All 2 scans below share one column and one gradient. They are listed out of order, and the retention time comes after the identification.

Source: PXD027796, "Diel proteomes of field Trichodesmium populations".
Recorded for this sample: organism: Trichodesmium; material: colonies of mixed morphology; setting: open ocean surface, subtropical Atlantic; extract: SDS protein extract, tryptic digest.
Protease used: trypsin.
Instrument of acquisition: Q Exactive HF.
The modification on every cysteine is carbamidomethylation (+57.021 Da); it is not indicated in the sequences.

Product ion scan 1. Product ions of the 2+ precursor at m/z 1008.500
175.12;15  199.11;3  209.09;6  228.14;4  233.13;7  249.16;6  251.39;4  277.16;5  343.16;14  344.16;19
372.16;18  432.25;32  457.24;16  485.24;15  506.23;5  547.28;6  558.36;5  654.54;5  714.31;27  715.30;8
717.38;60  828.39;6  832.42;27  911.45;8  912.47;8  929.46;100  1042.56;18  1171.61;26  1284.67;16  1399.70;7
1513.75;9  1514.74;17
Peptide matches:
#1 EPYLNDLELPS[Formyl]GLDSGLR | 0.90
Labelled peaks:
175.12  y1
432.25  y4
547.28  y5
717.38  y7
832.42  y8
929.46  y9
1042.56  y10
1171.61  y11
1284.67  y12
1399.70  y13
1513.75  y14
911.45  y9-H2O
209.09  b2-H2O
372.16  b3-H2O
485.24  b4-H2O
714.31  b6-H2O
715.30  b6-NH3
828.39  b7-NH3
199.11  a2
228.14  internal LN
249.16  internal YL-CO
277.16  internal YL
343.16  internal LND
Recorded at 176.8 min

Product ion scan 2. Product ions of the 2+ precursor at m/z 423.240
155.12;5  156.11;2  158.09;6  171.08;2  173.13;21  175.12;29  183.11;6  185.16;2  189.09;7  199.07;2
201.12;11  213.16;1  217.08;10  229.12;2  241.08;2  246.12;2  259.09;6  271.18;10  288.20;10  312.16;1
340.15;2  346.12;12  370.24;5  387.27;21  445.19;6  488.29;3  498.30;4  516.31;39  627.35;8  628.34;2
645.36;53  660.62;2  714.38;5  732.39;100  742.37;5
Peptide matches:
#1 LSEEVIR | 0.99
Labelled peaks:
175.12  y1
288.20  y2
387.27  y3
516.31  y4
645.36  y5
732.39  y6
201.12  b2
158.09  y1-NH3
271.18  y2-NH3
370.24  y3-NH3
498.30  y4-H2O
627.35  y5-H2O
714.38  y6-H2O
183.11  b2-H2O
312.16  b3-H2O
173.13  a2
185.16  internal VI-CO
189.09  internal SE-CO
199.07  internal SE-H2O
213.16  internal VI
217.08  internal SE
229.12  internal EV
241.08  internal EE-H2O
259.09  internal EE
346.12  internal SEE
445.19  internal SEEV
Recorded at 62.4 min